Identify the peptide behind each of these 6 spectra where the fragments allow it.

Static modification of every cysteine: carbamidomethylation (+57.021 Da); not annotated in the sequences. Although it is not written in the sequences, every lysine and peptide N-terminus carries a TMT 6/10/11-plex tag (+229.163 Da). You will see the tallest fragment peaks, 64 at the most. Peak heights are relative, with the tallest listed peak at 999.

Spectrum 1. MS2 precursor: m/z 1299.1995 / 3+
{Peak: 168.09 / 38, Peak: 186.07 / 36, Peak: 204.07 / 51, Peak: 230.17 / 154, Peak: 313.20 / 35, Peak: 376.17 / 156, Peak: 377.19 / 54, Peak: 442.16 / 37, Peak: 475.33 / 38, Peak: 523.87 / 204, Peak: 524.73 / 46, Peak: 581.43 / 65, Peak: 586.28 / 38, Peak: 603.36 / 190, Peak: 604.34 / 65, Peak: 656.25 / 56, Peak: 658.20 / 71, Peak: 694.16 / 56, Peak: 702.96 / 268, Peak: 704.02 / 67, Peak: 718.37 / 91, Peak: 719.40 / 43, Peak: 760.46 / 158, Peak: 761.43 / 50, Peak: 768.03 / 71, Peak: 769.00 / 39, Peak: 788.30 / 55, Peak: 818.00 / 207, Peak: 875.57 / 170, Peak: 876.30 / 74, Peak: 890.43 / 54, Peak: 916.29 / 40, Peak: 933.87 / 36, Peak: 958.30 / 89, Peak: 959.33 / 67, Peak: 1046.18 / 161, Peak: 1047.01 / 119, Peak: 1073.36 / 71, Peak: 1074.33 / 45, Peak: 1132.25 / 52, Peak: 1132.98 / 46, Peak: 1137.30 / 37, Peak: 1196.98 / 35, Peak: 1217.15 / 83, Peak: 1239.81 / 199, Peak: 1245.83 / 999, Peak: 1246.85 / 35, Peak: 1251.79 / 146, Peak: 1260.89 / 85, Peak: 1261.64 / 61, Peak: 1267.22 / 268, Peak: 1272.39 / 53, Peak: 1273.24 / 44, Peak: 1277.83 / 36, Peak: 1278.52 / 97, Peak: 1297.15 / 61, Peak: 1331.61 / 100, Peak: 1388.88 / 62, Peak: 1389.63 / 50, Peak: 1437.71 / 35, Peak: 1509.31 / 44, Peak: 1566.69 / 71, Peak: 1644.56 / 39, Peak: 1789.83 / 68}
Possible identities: {"M[+15.9949]ES[+79.9663]EGGADDSAEEGDLLDDDDNEDRGDDQVK": "very likely"}
Backbone bonds with an ion: 16 of 30
Ion assignments:
{Peak: 168.09 / 38 ?, Peak: 186.07 / 36 ?, Peak: 204.07 / 51 ?, Peak: 230.17 / 154 ?, Peak: 313.20 / 35 ?, Peak: 376.17 / 156 y1, Peak: 377.19 / 54 ?, Peak: 442.16 / 37 ?, Peak: 475.33 / 38 y2, Peak: 523.87 / 204 y7 2+, Peak: 524.73 / 46 ?, Peak: 581.43 / 65 y8 2+, Peak: 586.28 / 38 y3-NH3, Peak: 603.36 / 190 y3, Peak: 604.34 / 65 y3 isotope, Peak: 656.25 / 56 ?, Peak: 658.20 / 71 ?, Peak: 694.16 / 56 ?, Peak: 702.96 / 268 y10 2+, Peak: 704.02 / 67 ?, Peak: 718.37 / 91 y4, Peak: 719.40 / 43 y4 isotope, Peak: 760.46 / 158 y11 2+, Peak: 761.43 / 50 ?, Peak: 768.03 / 71 ?, Peak: 769.00 / 39 ?, Peak: 788.30 / 55 ?, Peak: 818.00 / 207 y12 2+, Peak: 875.57 / 170 y13 2+, Peak: 876.30 / 74 ?, Peak: 890.43 / 54 y6, Peak: 916.29 / 40 b6, Peak: 933.87 / 36 ?, Peak: 958.30 / 89 ?, Peak: 959.33 / 67 ?, Peak: 1046.18 / 161 y16 2+, Peak: 1047.01 / 119 ?, Peak: 1073.36 / 71 ?, Peak: 1074.33 / 45 ?, Peak: 1132.25 / 52 y18 2+, Peak: 1132.98 / 46 ?, Peak: 1137.30 / 37 ?, Peak: 1196.98 / 35 ?, Peak: 1217.15 / 83 b9, Peak: 1239.81 / 199 ?, Peak: 1245.83 / 999 ?, Peak: 1246.85 / 35 ?, Peak: 1251.79 / 146 ?, Peak: 1260.89 / 85 y20 2+, Peak: 1261.64 / 61 ?, Peak: 1267.22 / 268 ?, Peak: 1272.39 / 53 ?, Peak: 1273.24 / 44 ?, Peak: 1277.83 / 36 ?, Peak: 1278.52 / 97 ?, Peak: 1297.15 / 61 ?, Peak: 1331.61 / 100 ?, Peak: 1388.88 / 62 ?, Peak: 1389.63 / 50 ?, Peak: 1437.71 / 35 ?, Peak: 1509.31 / 44 ?, Peak: 1566.69 / 71 ?, Peak: 1644.56 / 39 ?, Peak: 1789.83 / 68 ?}

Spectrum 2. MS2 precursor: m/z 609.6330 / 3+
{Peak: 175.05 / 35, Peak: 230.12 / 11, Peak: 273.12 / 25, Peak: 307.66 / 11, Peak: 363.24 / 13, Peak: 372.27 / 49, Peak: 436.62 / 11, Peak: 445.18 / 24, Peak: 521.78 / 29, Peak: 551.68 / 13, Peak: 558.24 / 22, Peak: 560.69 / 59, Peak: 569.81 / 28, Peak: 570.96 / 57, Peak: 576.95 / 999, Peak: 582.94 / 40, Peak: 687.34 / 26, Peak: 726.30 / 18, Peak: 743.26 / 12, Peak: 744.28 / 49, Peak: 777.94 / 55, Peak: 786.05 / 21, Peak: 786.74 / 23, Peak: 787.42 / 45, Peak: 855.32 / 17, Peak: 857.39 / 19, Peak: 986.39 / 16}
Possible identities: {"SQLEGLEES[+79.9663]VRDR": "near certain"}
Backbone bonds with an ion: 7 of 12
Ion assignments:
{Peak: 175.05 / 35 y1, Peak: 230.12 / 11 ?, Peak: 273.12 / 25 ?, Peak: 307.66 / 11 ?, Peak: 363.24 / 13 ?, Peak: 372.27 / 49 y6-H3PO4 2+, Peak: 436.62 / 11 ?, Peak: 445.18 / 24 b2, Peak: 521.78 / 29 y9-H3PO4 2+, Peak: 551.68 / 13 ?, Peak: 558.24 / 22 b3, Peak: 560.69 / 59 ?, Peak: 569.81 / 28 ?, Peak: 570.96 / 57 y9 2+, Peak: 576.95 / 999 p-H3PO4 3+, Peak: 582.94 / 40 ?, Peak: 687.34 / 26 b4, Peak: 726.30 / 18 ?, Peak: 743.26 / 12 y6-H3PO4, Peak: 744.28 / 49 b5, Peak: 777.94 / 55 b12-H3PO4 2+, Peak: 786.05 / 21 ?, Peak: 786.74 / 23 ?, Peak: 787.42 / 45 ?, Peak: 855.32 / 17 ?, Peak: 857.39 / 19 b6, Peak: 986.39 / 16 b7}

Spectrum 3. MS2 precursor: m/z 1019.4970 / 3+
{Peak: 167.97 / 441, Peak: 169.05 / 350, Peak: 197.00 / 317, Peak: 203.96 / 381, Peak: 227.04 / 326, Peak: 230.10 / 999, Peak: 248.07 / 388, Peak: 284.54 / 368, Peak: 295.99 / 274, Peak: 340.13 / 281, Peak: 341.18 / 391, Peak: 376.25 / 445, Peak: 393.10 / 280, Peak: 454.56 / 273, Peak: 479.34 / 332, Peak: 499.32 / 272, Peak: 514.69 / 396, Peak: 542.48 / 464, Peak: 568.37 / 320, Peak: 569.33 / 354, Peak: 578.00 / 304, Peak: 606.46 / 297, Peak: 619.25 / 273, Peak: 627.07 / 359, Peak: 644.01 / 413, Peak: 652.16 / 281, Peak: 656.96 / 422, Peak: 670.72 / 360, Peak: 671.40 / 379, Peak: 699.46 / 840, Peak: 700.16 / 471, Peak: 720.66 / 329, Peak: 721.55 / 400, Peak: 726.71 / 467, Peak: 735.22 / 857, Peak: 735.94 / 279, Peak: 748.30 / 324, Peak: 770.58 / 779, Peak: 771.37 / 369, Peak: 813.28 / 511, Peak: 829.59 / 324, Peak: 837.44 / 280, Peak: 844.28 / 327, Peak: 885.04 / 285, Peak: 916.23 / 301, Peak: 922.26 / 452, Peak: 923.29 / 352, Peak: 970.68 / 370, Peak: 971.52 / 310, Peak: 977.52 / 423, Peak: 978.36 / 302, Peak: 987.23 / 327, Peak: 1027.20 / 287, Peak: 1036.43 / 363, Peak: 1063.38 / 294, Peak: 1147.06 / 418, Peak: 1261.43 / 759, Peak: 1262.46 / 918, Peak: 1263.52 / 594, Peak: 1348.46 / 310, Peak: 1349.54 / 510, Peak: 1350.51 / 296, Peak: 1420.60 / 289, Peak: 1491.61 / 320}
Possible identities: {"RLS[+79.9663]LESEGAGEGAAASPELSALEEAFR": "very likely"}
Backbone bonds with an ion: 9 of 26
Ion assignments:
{Peak: 167.97 / 441 ?, Peak: 169.05 / 350 ?, Peak: 197.00 / 317 ?, Peak: 203.96 / 381 ?, Peak: 227.04 / 326 ?, Peak: 230.10 / 999 ?, Peak: 248.07 / 388 ?, Peak: 284.54 / 368 ?, Peak: 295.99 / 274 ?, Peak: 340.13 / 281 ?, Peak: 341.18 / 391 ?, Peak: 376.25 / 445 ?, Peak: 393.10 / 280 y3, Peak: 454.56 / 273 b5 2+, Peak: 479.34 / 332 ?, Peak: 499.32 / 272 b2, Peak: 514.69 / 396 ?, Peak: 542.48 / 464 b8-H3PO4 2+, Peak: 568.37 / 320 b3-H3PO4, Peak: 569.33 / 354 ?, Peak: 578.00 / 304 b9-H3PO4 2+, Peak: 606.46 / 297 b10-H3PO4 2+, Peak: 619.25 / 273 ?, Peak: 627.07 / 359 b9 2+, Peak: 644.01 / 413 ?, Peak: 652.16 / 281 ?, Peak: 656.96 / 422 ?, Peak: 670.72 / 360 ?, Peak: 671.40 / 379 ?, Peak: 699.46 / 840 b12-H3PO4 2+, Peak: 700.16 / 471 ?, Peak: 720.66 / 329 ?, Peak: 721.55 / 400 ?, Peak: 726.71 / 467 ?, Peak: 735.22 / 857 b13-H3PO4 2+, Peak: 735.94 / 279 ?, Peak: 748.30 / 324 b12 2+, Peak: 770.58 / 779 b14-H3PO4 2+, Peak: 771.37 / 369 ?, Peak: 813.28 / 511 ?, Peak: 829.59 / 324 ?, Peak: 837.44 / 280 ?, Peak: 844.28 / 327 ?, Peak: 885.04 / 285 ?, Peak: 916.23 / 301 ?, Peak: 922.26 / 452 y8, Peak: 923.29 / 352 ?, Peak: 970.68 / 370 ?, Peak: 971.52 / 310 ?, Peak: 977.52 / 423 ?, Peak: 978.36 / 302 ?, Peak: 987.23 / 327 p-H3PO4 3+, Peak: 1027.20 / 287 ?, Peak: 1036.43 / 363 ?, Peak: 1063.38 / 294 ?, Peak: 1147.06 / 418 b21 2+, Peak: 1261.43 / 759 y11, Peak: 1262.46 / 918 ?, Peak: 1263.52 / 594 ?, Peak: 1348.46 / 310 y12, Peak: 1349.54 / 510 ?, Peak: 1350.51 / 296 ?, Peak: 1420.60 / 289 b11-H2O, Peak: 1491.61 / 320 ?}

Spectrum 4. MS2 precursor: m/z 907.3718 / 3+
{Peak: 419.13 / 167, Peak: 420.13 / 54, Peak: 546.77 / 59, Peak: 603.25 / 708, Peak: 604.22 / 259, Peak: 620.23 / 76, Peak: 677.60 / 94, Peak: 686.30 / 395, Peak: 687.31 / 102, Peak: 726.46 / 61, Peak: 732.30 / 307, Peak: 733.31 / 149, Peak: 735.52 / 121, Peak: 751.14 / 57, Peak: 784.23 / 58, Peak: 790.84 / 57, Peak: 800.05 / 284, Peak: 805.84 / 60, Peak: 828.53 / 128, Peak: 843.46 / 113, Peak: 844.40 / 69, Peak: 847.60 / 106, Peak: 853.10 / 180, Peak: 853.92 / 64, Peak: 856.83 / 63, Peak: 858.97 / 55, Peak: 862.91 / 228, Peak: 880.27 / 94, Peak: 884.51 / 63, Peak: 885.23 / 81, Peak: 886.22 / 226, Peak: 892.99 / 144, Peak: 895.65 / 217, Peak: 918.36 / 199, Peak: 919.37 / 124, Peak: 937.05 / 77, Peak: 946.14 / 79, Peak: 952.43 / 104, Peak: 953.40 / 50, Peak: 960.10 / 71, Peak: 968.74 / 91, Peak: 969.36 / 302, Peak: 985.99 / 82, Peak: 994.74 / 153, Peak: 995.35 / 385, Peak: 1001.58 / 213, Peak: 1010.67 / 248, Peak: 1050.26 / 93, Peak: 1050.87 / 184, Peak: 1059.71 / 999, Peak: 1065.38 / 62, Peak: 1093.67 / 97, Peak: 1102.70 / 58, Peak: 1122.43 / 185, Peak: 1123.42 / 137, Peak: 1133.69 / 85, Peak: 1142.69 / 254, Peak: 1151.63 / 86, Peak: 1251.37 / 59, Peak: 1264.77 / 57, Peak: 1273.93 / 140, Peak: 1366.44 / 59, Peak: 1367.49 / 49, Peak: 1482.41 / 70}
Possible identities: {"HSS[+79.9663]YPAGTEDDEGM[+15.9949]GEEPSPFR": "toss-up", "HS[+79.9663]SYPAGTEDDEGM[+15.9949]GEEPSPFR": "long shot", "HSSYPAGT[+79.9663]EDDEGM[+15.9949]GEEPSPFR": "long shot"}
Ion assignments (top candidate):
{Peak: 419.13 / 167 y3, Peak: 420.13 / 54 y3 isotope, Peak: 546.77 / 59 ?, Peak: 603.25 / 708 y5, Peak: 604.22 / 259 y5 isotope, Peak: 620.23 / 76 b9 2+, Peak: 677.60 / 94 ?, Peak: 686.30 / 395 b4-H3PO4 or b11-H3PO4 2+, Peak: 687.31 / 102 ?, Peak: 726.46 / 61 b11-H2O 2+, Peak: 732.30 / 307 y6, Peak: 733.31 / 149 y6 isotope, Peak: 735.52 / 121 b11 2+, Peak: 751.14 / 57 ?, Peak: 784.23 / 58 b4, Peak: 790.84 / 57 b12-H2O 2+, Peak: 800.05 / 284 b12 2+, Peak: 805.84 / 60 y14 2+, Peak: 828.53 / 128 b13 2+, Peak: 843.46 / 113 ?, Peak: 844.40 / 69 ?, Peak: 847.60 / 106 ?, Peak: 853.10 / 180 b14-H3PO4 2+, Peak: 853.92 / 64 ?, Peak: 856.83 / 63 ?, Peak: 858.97 / 55 ?, Peak: 862.91 / 228 ?, Peak: 880.27 / 94 ?, Peak: 884.51 / 63 ?, Peak: 885.23 / 81 y16 2+, Peak: 886.22 / 226 ?, Peak: 892.99 / 144 b14-H2O 2+, Peak: 895.65 / 217 ?, Peak: 918.36 / 199 y8, Peak: 919.37 / 124 y8 isotope, Peak: 937.05 / 77 ?, Peak: 946.14 / 79 b16-H3PO4 2+, Peak: 952.43 / 104 b6, Peak: 953.40 / 50 b6 isotope, Peak: 960.10 / 71 ?, Peak: 968.74 / 91 ?, Peak: 969.36 / 302 y18 2+, Peak: 985.99 / 82 b16-H2O 2+, Peak: 994.74 / 153 ?, Peak: 995.35 / 385 b16 2+, Peak: 1001.58 / 213 ?, Peak: 1010.67 / 248 b17-H3PO4 2+, Peak: 1050.26 / 93 y19 2+ or b17-H2O 2+, Peak: 1050.87 / 184 ?, Peak: 1059.71 / 999 b17 2+, Peak: 1065.38 / 62 y9, Peak: 1093.67 / 97 ?, Peak: 1102.70 / 58 b19-H3PO4 2+, Peak: 1122.43 / 185 y10, Peak: 1123.42 / 137 y10 isotope, Peak: 1133.69 / 85 y20 2+, Peak: 1142.69 / 254 ?, Peak: 1151.63 / 86 b19 2+, Peak: 1251.37 / 59 y11, Peak: 1264.77 / 57 ?, Peak: 1273.93 / 140 b21 2+, Peak: 1366.44 / 59 y12, Peak: 1367.49 / 49 y12 isotope, Peak: 1482.41 / 70 ?}

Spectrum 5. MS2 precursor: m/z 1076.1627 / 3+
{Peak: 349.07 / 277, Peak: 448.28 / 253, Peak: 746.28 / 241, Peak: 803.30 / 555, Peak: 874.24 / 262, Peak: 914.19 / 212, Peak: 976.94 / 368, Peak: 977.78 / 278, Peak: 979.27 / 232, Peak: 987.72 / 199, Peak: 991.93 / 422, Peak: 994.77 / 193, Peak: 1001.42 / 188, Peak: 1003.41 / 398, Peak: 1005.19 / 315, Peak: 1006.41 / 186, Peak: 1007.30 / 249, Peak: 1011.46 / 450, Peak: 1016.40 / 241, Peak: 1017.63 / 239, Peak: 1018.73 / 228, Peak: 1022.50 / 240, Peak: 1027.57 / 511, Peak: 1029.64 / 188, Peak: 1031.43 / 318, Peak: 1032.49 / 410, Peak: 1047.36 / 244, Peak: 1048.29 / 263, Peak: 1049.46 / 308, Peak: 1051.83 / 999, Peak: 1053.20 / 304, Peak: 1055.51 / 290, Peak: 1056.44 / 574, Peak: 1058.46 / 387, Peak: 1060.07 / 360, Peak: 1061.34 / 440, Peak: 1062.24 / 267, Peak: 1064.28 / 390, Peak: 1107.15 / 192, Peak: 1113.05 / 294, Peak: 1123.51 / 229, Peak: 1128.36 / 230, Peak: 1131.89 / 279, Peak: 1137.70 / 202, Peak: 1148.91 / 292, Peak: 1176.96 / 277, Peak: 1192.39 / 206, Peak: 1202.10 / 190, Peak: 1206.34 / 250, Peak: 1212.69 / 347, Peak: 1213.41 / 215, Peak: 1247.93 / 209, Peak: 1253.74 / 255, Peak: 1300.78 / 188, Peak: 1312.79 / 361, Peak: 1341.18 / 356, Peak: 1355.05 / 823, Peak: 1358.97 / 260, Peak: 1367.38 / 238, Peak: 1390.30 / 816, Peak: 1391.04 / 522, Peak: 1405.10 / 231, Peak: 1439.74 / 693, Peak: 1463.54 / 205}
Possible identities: unassigned

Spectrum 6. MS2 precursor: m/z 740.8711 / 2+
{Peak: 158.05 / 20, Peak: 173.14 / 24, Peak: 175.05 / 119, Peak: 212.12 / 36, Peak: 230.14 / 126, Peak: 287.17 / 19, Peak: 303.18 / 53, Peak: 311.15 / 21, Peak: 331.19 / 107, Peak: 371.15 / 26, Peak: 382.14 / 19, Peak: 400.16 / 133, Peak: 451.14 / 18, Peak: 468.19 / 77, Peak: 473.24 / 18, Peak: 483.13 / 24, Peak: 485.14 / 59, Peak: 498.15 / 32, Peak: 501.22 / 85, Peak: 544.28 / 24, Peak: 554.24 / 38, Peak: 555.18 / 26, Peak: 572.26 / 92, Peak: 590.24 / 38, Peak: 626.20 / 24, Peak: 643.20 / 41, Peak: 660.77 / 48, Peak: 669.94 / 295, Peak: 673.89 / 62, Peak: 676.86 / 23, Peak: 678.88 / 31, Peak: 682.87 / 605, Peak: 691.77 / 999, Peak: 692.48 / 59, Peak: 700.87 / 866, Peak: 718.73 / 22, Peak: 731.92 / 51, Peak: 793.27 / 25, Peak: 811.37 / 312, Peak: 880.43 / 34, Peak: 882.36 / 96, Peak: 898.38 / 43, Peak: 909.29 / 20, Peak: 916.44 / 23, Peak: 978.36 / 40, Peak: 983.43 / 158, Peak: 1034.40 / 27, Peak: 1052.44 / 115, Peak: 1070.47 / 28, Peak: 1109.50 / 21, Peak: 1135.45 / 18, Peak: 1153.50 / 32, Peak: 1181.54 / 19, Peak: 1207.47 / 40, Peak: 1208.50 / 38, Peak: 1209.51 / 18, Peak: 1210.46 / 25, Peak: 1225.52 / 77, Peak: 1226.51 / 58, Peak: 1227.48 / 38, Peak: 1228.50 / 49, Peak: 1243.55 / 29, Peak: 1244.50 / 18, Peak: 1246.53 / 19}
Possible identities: {"TS[+79.9663]TAPAASPNVR": "very likely"}
Backbone bonds with an ion: 9 of 11
Ion assignments:
{Peak: 158.05 / 20 y1-NH3, Peak: 173.14 / 24 ?, Peak: 175.05 / 119 y1, Peak: 212.12 / 36 ?, Peak: 230.14 / 126 ?, Peak: 287.17 / 19 ?, Peak: 303.18 / 53 a1, Peak: 311.15 / 21 ?, Peak: 331.19 / 107 b1, Peak: 371.15 / 26 y3-NH3, Peak: 382.14 / 19 ?, Peak: 400.16 / 133 b2-H3PO4, Peak: 451.14 / 18 ?, Peak: 468.19 / 77 y4-NH3, Peak: 473.24 / 18 ?, Peak: 483.13 / 24 ?, Peak: 485.14 / 59 y4, Peak: 498.15 / 32 b2, Peak: 501.22 / 85 b3-H3PO4, Peak: 544.28 / 24 ?, Peak: 554.24 / 38 y5-H2O, Peak: 555.18 / 26 ?, Peak: 572.26 / 92 y5 or b4-H3PO4, Peak: 590.24 / 38 ?, Peak: 626.20 / 24 y6-NH3, Peak: 643.20 / 41 y6, Peak: 660.77 / 48 ?, Peak: 669.94 / 295 ?, Peak: 673.89 / 62 ?, Peak: 676.86 / 23 ?, Peak: 678.88 / 31 ?, Peak: 682.87 / 605 ?, Peak: 691.77 / 999 p-H3PO4 2+, Peak: 692.48 / 59 ?, Peak: 700.87 / 866 ?, Peak: 718.73 / 22 ?, Peak: 731.92 / 51 p-H2O 2+, Peak: 793.27 / 25 y8-H2O, Peak: 811.37 / 312 y8, Peak: 880.43 / 34 ?, Peak: 882.36 / 96 y9, Peak: 898.38 / 43 b8-H3PO4, Peak: 909.29 / 20 b7, Peak: 916.44 / 23 ?, Peak: 978.36 / 40 b8-H2O, Peak: 983.43 / 158 y10, Peak: 1034.40 / 27 ?, Peak: 1052.44 / 115 y11-H3PO4, Peak: 1070.47 / 28 ?, Peak: 1109.50 / 21 b10-H3PO4, Peak: 1135.45 / 18 ?, Peak: 1153.50 / 32 ?, Peak: 1181.54 / 19 ?, Peak: 1207.47 / 40 b10, Peak: 1208.50 / 38 ?, Peak: 1209.51 / 18 ?, Peak: 1210.46 / 25 ?, Peak: 1225.52 / 77 ?, Peak: 1226.51 / 58 ?, Peak: 1227.48 / 38 ?, Peak: 1228.50 / 49 ?, Peak: 1243.55 / 29 ?, Peak: 1244.50 / 18 ?, Peak: 1246.53 / 19 ?}

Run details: The origin of the sample is Homo sapiens. Spectra from Orbitrap Fusion. MS2 resolution: low (0.5 m/z tolerance).